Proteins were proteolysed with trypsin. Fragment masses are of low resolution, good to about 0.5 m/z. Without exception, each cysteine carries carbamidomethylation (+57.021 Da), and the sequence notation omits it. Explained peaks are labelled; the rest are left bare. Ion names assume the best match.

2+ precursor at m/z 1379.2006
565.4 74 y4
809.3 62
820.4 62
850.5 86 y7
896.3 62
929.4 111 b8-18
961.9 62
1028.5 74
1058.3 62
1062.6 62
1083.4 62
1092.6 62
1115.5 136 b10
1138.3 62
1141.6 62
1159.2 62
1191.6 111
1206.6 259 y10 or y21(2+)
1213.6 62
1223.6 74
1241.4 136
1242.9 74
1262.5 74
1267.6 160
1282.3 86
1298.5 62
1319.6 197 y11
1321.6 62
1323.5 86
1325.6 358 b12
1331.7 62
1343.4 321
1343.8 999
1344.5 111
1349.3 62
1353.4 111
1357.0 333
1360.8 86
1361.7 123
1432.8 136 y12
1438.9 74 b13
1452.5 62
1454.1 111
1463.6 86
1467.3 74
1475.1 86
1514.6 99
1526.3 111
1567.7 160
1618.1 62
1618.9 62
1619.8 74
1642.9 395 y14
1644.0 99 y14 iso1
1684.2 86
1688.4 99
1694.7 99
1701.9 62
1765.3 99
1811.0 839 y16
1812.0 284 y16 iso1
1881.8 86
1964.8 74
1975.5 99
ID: MTLLCEQAPAPLILDLQGDLENFR (0.90)
Chemical formula: C121H197N31O38S2; Matched intensity: 35%; Bonds covered: 6 of 23; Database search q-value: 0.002